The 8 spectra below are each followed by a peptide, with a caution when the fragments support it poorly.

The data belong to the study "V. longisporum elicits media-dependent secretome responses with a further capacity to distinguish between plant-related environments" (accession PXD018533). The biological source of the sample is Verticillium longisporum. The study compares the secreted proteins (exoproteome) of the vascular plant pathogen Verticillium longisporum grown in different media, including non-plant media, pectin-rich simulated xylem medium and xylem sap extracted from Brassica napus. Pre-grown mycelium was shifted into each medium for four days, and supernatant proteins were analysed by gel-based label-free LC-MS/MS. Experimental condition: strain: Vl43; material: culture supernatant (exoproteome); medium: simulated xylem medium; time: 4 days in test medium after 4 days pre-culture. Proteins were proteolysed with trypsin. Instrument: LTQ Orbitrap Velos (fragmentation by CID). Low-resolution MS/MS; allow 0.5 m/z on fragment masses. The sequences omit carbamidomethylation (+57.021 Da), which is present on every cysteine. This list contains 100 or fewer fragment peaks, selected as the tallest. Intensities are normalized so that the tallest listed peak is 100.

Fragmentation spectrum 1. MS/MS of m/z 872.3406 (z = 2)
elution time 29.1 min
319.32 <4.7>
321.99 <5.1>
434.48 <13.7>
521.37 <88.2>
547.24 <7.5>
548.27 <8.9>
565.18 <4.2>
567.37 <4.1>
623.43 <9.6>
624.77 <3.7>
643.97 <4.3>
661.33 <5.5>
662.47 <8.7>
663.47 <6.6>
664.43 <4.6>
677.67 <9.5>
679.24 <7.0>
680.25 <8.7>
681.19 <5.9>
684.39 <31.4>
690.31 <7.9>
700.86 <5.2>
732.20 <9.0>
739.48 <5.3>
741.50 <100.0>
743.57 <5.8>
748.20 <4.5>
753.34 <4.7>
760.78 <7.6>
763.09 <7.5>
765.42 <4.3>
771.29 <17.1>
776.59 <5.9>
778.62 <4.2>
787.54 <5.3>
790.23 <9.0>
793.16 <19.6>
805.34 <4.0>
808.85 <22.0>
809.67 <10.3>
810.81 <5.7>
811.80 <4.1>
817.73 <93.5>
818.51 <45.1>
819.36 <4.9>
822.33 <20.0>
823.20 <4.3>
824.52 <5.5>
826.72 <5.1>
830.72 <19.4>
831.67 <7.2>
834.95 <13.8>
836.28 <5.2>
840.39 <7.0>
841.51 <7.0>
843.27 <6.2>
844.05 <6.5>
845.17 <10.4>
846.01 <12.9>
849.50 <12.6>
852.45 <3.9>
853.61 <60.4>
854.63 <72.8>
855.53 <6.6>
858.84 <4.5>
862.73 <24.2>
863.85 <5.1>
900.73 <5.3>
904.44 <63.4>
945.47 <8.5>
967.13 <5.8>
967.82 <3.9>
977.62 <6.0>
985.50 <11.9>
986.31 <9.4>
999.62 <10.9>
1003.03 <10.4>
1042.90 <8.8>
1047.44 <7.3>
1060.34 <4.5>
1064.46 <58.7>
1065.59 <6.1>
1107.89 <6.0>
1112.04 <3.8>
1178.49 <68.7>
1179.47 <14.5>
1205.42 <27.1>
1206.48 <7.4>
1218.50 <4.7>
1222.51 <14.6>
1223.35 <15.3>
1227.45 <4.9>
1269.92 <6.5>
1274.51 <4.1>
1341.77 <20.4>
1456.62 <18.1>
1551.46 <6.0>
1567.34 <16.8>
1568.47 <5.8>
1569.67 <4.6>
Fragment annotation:
- y3, 434.48
- y4, 521.37
- b5-H2O, 548.27
- b6-H2O or y10-H2O++, 662.47
- b6, 680.25
- y5, 684.39
- y6, 741.50
- b7-H2O, 822.33
- y13-H2O++, 834.95
- b7, 840.39
- y13++, 844.05
- y7, 904.44
- b8-H2O, 985.50
- b8-H2O iso1, 986.31
- y8-NH3, 1047.44
- b9, 1060.34
- y8, 1064.46
- y8 iso1, 1065.59
- y9, 1178.49
- y9 iso1, 1179.47
- b10-H2O, 1205.42
- b10, 1223.35
- y10, 1341.77
- y11, 1456.62
Likeliest peptide: GTQ(deam)DYNCYGYSCVR (prob. 80%); else GTQDYN(deam)CYGYSCVR (prob. 15%)

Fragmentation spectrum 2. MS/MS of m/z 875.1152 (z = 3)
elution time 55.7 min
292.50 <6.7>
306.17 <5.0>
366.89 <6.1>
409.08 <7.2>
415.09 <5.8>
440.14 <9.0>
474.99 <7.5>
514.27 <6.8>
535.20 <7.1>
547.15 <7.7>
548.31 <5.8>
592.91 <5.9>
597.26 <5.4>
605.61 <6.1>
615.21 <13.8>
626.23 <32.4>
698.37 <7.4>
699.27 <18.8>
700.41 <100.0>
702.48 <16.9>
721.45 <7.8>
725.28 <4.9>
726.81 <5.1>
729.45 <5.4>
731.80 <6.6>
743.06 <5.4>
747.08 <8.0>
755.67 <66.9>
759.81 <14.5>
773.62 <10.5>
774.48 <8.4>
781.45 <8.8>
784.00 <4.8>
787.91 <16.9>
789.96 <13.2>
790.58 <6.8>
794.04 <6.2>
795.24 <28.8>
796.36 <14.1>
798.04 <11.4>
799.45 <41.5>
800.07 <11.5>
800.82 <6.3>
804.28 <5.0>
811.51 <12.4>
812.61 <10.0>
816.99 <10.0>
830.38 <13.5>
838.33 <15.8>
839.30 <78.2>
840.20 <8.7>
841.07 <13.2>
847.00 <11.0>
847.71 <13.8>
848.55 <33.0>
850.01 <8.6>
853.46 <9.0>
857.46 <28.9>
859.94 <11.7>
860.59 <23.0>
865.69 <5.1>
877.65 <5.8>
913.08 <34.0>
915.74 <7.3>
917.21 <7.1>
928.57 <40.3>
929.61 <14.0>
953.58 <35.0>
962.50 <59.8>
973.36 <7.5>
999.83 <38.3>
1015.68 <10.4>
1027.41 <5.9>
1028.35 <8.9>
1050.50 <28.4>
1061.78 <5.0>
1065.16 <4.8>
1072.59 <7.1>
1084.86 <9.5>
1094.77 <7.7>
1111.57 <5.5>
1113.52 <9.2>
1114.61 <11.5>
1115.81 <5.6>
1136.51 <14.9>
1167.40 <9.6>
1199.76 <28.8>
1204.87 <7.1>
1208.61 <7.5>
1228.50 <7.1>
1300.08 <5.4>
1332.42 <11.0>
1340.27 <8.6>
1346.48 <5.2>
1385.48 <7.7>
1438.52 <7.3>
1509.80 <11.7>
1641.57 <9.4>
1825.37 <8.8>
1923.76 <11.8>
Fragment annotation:
- b5, 626.23
- y14-H2O++, 698.37
- y7, 700.41
- b14++ or y15++, 755.67
- y8-H2O, 781.45
- b15-H2O++, 789.96
- y8, 799.45
- b7, 838.33
- b16-H2O++, 839.30
- b16++, 848.55
- b17++, 913.08
- y9, 928.57
- y9 iso1, 929.61
- b18-H2O++, 953.58
- b18++, 962.50
- y20++, 999.83
- y10, 1027.41
- y21++, 1050.50
- b10, 1113.52
- y11, 1114.61
- y11 iso1, 1115.81
- b13, 1438.52
- b14, 1509.80
Likeliest peptide: TIYFTPN(deam)AGFPEVASVEVPAGQSIK (prob. 95%)
Precursor mass error: +0.8 ppm

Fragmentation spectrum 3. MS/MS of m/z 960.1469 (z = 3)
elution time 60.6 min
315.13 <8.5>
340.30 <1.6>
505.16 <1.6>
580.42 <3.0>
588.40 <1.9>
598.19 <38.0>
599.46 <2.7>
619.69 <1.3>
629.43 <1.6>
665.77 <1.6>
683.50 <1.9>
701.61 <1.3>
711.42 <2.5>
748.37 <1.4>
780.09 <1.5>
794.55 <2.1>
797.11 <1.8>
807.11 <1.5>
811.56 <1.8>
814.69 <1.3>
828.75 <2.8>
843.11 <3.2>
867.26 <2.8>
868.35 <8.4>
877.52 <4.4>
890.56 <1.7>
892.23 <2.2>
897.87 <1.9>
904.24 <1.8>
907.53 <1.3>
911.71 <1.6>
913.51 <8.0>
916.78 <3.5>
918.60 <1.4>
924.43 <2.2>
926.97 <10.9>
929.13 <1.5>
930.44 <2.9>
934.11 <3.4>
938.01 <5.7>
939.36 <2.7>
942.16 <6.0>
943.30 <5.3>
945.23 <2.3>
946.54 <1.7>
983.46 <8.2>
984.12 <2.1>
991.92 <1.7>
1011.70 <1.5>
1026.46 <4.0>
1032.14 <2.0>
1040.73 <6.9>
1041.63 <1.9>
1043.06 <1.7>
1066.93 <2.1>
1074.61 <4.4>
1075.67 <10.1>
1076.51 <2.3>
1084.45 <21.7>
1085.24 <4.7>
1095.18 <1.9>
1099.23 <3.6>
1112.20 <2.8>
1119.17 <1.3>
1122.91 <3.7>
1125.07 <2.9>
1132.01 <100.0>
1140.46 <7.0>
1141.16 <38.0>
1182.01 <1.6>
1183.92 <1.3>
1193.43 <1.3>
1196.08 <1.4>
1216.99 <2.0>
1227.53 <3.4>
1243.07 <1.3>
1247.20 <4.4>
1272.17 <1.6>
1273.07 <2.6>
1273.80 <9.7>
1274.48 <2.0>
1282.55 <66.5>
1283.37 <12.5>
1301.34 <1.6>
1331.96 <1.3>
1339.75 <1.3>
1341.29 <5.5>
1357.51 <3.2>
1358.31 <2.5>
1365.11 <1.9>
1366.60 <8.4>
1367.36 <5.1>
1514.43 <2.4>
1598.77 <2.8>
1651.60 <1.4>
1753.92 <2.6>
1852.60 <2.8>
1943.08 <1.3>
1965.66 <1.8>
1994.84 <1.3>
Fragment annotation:
- y3, 315.13
- y6, 598.19
- y7, 711.42
- b17-H2O++, 868.35
- b17++, 877.52
- y9, 913.51
- b18++, 926.97
- b19++, 983.46
- y10, 1026.46
- b20-H2O++, 1032.14
- b21-H2O++, 1075.67
- b21++, 1084.45
- b22-H2O++, 1132.01
- b22++, 1141.16
- b12, 1227.53
- b24++, 1247.20
- b25-H2O++, 1273.80
- b25++, 1282.55
- b27++, 1366.60
- b17, 1753.92
Likeliest peptide: AGGLGDVICQQQNPTTIVIDSLPDAPAQ (prob. 90%)
Precursor mass error: +0.4 ppm
Specificity: one end was not made by the enzyme

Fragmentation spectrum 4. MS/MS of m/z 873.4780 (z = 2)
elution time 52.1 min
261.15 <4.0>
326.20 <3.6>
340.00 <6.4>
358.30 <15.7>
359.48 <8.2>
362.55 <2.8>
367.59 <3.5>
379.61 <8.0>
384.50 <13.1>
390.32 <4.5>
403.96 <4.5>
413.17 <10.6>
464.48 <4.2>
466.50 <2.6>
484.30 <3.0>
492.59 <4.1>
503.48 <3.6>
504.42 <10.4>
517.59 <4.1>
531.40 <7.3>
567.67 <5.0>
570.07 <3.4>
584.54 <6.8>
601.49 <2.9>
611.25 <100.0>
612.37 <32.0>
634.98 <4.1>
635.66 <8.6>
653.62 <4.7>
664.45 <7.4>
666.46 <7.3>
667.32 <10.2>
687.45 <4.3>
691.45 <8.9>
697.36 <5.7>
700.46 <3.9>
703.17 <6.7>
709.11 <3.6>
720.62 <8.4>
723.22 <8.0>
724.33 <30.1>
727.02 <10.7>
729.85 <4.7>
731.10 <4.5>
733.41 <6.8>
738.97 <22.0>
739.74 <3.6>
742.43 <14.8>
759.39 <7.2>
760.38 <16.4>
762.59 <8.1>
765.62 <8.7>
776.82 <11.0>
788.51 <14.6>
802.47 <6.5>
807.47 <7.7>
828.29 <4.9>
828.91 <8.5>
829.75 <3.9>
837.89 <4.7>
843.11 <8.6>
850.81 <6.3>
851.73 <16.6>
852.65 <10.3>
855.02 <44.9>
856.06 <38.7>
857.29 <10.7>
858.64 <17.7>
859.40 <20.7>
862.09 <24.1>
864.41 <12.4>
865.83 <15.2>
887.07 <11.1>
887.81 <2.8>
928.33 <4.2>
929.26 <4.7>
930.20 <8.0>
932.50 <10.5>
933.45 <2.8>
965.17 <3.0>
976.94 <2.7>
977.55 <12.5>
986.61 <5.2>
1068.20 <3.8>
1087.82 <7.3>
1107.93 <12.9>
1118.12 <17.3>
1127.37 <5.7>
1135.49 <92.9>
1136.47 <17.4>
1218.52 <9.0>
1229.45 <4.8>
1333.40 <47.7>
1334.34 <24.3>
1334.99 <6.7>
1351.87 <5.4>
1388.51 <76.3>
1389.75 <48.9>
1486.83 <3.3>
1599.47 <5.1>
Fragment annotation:
- y3, 261.15
- y4, 358.30
- b4, 413.17
- y7, 611.25
- y7 iso1, 612.37
- y13++, 667.32
- y8, 724.33
- y14++, 738.97
- b7-H2O, 742.43
- b7, 760.38
- y15++, 788.51
- b8, 859.40
- p-H2O++, 864.41
- y10, 986.61
- b10, 1135.49
- b10 iso1, 1136.47
- y12-H2O, 1218.52
- y13, 1333.40
- y13 iso1, 1334.34
- b13, 1388.51
Likeliest peptide: GLVE(me)PSYVYLPGVPGGK (prob. 90%)
Precursor mass error: +0.8 ppm

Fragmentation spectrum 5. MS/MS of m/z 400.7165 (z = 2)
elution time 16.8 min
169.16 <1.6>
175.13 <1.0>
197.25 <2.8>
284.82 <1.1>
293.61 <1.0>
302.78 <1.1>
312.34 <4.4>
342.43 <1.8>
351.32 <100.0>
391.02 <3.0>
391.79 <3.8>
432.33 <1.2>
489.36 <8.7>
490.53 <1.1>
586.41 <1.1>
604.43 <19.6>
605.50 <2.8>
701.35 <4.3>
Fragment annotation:
- b2, 197.25
- b3, 312.34
- y7++ or b4-H2O, 351.32
- p-H2O++, 391.79
- y5, 489.36
- y5 iso1, 490.53
- y6, 604.43
- y6 iso1, 605.50
- y7, 701.35
Likeliest peptide: VPN(deam)GSGLR (prob. 99%)
Precursor mass error: -0.5 ppm

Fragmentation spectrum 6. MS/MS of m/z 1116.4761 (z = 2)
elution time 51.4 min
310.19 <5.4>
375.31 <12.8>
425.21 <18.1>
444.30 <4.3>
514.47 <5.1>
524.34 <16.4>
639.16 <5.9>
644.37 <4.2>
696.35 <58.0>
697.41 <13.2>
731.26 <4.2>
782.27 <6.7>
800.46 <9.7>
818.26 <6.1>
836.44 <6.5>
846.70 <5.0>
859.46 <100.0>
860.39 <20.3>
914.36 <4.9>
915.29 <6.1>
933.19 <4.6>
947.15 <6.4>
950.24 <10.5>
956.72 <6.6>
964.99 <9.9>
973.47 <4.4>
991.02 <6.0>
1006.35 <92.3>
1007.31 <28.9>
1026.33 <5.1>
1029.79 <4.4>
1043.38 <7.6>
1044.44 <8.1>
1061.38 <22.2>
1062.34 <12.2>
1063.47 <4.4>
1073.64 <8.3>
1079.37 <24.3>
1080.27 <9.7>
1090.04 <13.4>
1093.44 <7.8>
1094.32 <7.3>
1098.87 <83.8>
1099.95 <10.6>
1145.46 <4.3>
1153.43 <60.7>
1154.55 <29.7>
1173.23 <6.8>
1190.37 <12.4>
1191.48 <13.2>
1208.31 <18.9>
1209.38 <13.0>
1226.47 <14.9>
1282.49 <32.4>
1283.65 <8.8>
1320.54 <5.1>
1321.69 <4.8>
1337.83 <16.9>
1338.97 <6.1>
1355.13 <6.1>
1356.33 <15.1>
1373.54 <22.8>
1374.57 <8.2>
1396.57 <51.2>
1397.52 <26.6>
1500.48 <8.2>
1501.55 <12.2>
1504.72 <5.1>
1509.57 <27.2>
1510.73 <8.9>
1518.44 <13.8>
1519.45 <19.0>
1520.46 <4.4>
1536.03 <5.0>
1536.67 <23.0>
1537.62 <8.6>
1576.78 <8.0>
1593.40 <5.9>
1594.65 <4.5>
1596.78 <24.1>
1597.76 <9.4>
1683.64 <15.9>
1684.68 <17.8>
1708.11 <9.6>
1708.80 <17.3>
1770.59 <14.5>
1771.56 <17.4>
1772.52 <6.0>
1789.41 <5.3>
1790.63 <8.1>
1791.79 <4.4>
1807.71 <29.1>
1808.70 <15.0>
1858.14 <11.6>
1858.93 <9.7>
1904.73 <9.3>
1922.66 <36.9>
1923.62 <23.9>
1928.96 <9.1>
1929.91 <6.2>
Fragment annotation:
- y2, 310.19
- b3, 375.31
- y3, 425.21
- b4-H2O, 444.30
- y4, 524.34
- y5, 639.16
- y6, 696.35
- y6 iso1, 697.41
- b8-H2O, 818.26
- b8, 836.44
- y7, 859.46
- y7 iso1, 860.39
- b9-NH3, 933.19
- b9, 950.24
- y17++, 964.99
- y8, 1006.35
- y8 iso1, 1007.31
- b10-H2O, 1061.38
- b10, 1079.37
- b10 iso1, 1080.27
- y9, 1153.43
- y9 iso1, 1154.55
- b11-H2O, 1208.31
- b11-H2O iso1, 1209.38
- b11, 1226.47
- y10, 1282.49
- y10 iso1, 1283.65
- b12, 1373.54
- b12 iso1, 1374.57
- y11, 1396.57
- y11 iso1, 1397.52
- y12, 1509.57
- y12 iso1, 1510.73
- b13-H2O, 1518.44
- b13-NH3, 1519.45
- b13-NH3 iso1, 1520.46
- b13, 1536.67
- b13 iso1, 1537.62
- b14-NH3, 1576.78
- y13, 1596.78
- y13 iso1, 1597.76
- y14, 1683.64
- y14 iso1, 1684.68
- b15, 1708.80
- y15, 1770.59
- y15 iso1, 1771.56
- b16-NH3, 1790.63
- b16-NH3 iso1, 1791.79
- b16, 1807.71
- b16 iso1, 1808.70
- b17-H2O, 1904.73
- b17, 1922.66
- b17 iso1, 1923.62
- y17, 1928.96
- y17 iso1, 1929.91
Likeliest peptide: CE(me)ASSSSLNEFFYGDVDYK (prob. 90%)
Precursor mass error: +0.5 ppm

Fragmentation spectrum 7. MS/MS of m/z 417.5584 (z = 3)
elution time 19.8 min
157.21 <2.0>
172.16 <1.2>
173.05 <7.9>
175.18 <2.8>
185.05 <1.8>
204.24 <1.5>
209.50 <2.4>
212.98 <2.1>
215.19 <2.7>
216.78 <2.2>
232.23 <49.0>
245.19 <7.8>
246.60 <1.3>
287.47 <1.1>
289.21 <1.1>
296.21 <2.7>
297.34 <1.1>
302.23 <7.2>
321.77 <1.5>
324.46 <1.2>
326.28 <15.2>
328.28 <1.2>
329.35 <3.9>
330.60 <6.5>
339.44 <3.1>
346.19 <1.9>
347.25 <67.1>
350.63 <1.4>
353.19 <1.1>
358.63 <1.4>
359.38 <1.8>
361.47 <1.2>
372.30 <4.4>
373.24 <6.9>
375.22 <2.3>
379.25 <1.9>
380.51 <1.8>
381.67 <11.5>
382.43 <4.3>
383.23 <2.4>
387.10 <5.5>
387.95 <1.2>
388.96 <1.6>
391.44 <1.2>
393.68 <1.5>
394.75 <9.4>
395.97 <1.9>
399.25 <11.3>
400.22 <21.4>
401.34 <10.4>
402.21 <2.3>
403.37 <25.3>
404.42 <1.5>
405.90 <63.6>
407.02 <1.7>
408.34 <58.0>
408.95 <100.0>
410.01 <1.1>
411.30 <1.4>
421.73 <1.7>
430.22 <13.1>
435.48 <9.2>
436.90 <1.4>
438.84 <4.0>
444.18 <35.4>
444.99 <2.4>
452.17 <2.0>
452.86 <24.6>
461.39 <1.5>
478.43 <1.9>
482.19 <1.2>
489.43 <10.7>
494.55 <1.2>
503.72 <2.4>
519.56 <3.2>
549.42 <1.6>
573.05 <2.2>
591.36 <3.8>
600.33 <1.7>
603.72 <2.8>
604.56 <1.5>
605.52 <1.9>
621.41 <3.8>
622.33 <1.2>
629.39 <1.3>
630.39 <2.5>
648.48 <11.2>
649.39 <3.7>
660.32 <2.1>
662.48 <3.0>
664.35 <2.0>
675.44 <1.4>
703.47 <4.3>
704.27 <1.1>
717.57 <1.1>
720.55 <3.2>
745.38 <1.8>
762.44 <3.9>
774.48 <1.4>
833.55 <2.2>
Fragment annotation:
- y1-H2O, 157.21
- y1, 175.18
- y2-NH3, 215.19
- y2, 232.23
- y6++, 302.23
- y3, 347.25
- b7++, 381.67
- y4-H2O, 400.22
- b8-H2O++, 408.34
- b9-H2O++ or b9-NH3++, 444.18
- b9++, 452.86
- y5, 489.43
- b5, 591.36
- b6, 648.48
- b6 iso1, 649.39
- y7, 660.32
- b7, 762.44
- b8, 833.55
Likeliest peptide: QHIVLGNAAN(deam)GR (prob. 99%)
Precursor mass error: +0.5 ppm

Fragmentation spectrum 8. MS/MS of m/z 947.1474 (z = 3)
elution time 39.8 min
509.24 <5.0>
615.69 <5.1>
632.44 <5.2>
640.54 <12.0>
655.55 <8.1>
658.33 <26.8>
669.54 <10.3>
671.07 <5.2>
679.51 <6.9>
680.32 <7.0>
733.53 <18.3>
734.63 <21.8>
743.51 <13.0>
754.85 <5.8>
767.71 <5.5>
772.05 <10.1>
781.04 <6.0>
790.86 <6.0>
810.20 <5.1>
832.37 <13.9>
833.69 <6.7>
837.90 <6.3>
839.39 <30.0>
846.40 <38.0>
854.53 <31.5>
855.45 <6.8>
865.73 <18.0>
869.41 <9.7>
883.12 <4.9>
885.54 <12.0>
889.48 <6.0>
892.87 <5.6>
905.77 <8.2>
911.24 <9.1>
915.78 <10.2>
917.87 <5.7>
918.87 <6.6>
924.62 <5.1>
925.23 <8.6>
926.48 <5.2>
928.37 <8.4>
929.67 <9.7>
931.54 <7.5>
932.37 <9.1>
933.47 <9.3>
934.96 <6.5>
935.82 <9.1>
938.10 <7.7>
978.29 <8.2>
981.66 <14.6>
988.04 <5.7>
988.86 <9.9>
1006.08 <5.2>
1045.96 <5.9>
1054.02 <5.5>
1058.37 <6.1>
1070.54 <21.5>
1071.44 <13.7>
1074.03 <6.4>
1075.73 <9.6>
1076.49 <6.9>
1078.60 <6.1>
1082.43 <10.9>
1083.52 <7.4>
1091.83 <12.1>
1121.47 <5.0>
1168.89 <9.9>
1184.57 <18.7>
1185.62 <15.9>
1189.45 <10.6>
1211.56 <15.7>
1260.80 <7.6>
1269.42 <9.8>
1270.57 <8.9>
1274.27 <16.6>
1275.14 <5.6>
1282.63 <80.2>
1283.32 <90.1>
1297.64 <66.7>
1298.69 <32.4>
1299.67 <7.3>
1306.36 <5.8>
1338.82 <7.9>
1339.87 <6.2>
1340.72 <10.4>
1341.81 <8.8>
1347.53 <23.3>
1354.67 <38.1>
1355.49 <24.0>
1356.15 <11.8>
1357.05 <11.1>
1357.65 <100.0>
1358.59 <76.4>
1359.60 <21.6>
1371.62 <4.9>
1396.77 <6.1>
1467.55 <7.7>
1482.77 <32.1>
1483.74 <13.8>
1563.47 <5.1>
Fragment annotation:
- y5, 632.44
- b5, 658.33
- y13++, 679.51
- y14++, 743.51
- y15++, 772.05
- y7, 832.37
- y24+++, 846.40
- b7, 854.53
- b7 iso1, 855.45
- b16++, 883.12
- y17++, 885.54
- b17++, 926.48
- y8, 931.54
- b20++, 1054.02
- b9, 1070.54
- b9 iso1, 1071.44
- y10, 1075.73
- y21++, 1091.83
- b22++, 1168.89
- b10, 1184.57
- b10 iso1, 1185.62
- y12, 1260.80
- b24++, 1282.63
- b11, 1297.64
- b11 iso1, 1298.69
- y13-NH3, 1340.72
- y13-NH3 iso1, 1341.81
- b25++, 1347.53
- b12, 1354.67
- b12 iso1, 1355.49
- y13, 1357.65
- y13 iso1, 1358.59
- b13, 1482.77
- b13 iso1, 1483.74
Likeliest peptide: (fo)-CDVVRPVSENLGKPANSGVVTQLDEK (prob. 80%); else other (prob. 20%)